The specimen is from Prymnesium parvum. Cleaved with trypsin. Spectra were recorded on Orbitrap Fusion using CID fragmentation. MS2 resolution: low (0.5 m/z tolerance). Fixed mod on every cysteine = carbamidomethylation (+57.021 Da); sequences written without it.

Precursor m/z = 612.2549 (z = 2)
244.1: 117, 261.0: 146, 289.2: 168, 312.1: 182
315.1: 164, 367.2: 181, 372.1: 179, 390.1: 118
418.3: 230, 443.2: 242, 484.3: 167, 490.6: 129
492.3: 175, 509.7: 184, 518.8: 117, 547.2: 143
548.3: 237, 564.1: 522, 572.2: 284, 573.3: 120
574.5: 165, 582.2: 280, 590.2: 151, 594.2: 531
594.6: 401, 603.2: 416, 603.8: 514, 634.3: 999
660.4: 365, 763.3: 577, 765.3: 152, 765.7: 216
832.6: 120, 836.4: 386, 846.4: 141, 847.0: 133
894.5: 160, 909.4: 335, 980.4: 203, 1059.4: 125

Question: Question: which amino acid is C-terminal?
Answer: K, that is, lysine.

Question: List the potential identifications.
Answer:
#1 EAEMESEEAAK (0.99)

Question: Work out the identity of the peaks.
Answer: [(289.2, "y3 +AAK"), (418.3, "y4 +E"), (547.2, "y5 +E"), (634.3, "y6 +S"), (763.3, "y7 +E"), (894.5, "y8 +M"), (590.2, "b5"), (312.1, "b3-H2O"), (443.2, "b4-H2O"), (572.2, "b5-H2O"), (1059.4, "b10-H2O"), (603.2, "precursor-H2O^2+"), (573.3, "b5-H2O isotope")]

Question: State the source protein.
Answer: LAA1-like C-terminal TPR repeats domain-containing protein (AB1Y20_022238, A0AB34JHT4), residues 1217 to 1227.

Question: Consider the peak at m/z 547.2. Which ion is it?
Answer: Ion: y5. m/z: 547.2. Corresponds to the last 5 residues (EEAAK), charge 1+.